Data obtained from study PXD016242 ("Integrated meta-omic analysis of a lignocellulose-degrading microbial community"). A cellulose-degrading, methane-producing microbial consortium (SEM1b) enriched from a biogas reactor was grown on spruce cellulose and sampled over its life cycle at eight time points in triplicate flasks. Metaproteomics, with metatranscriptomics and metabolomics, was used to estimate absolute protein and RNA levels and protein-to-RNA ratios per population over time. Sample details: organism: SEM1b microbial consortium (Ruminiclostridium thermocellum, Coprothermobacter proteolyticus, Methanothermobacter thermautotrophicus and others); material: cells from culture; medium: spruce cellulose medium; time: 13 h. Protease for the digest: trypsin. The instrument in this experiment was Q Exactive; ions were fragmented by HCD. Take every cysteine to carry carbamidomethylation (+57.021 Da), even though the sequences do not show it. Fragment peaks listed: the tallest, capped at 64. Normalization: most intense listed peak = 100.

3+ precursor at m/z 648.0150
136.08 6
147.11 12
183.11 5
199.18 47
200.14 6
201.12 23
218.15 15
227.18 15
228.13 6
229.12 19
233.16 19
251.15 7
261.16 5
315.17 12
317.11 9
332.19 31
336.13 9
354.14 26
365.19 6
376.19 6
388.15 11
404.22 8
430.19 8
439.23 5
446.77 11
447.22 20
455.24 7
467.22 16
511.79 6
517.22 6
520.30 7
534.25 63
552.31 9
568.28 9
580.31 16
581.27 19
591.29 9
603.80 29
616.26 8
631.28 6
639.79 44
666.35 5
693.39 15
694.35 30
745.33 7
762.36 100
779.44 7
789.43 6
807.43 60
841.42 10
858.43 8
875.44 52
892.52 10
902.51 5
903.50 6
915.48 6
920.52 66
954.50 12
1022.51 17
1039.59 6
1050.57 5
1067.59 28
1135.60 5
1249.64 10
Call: ILSEHLNLFIDLSDNAK
Confidence: very strong
Close rivals: none
PTMs: none | Molecular formula: C87H140N22O28 | Monoisotopic mass: 1941.0207 Da | Error: +1.2 ppm | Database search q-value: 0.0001 | Species: Acetivibrio thermocellus | Measured neutral mass: 1941.023 Da
Interpreted peaks: y1 +K (147.11); y2 +A (218.15); y3 +N (332.19); y4 +D (447.22); y5 +S (534.25); y7 +DL (762.36); y8 +I (875.44); y9 +F (1022.51); y10 +L (1135.60); y11 +N (1249.64); y15^2 (858.43); b2 +IL (227.18); b5 +SEH (580.31); b6 +L (693.39); b7 +N (807.43); b7^2 (404.22); b8 +L (920.52); b9 +F (1067.59); y2-H2O (200.14); y2-NH3 (201.12); y3-NH3 (315.17); y4-NH3 (430.19); y5-NH3 (517.22); y7-NH3 (745.33); b7-H2O (789.43); b8-H2O (902.51); b8-NH3 (903.50); b9-NH3 (1050.57); a2 (199.18); a5 (552.31); a7 (779.44); a8 (892.52); a9 (1039.59); internal LN (228.13); internal ID (229.12); internal LF-CO (233.16); internal HL (251.15); internal LF (261.16); internal SDN (317.11); internal SEH-H2O (336.13); internal SEH (354.14); internal HLN (365.19); internal FID (376.19); internal SDNA (388.15); internal LSEH (467.22)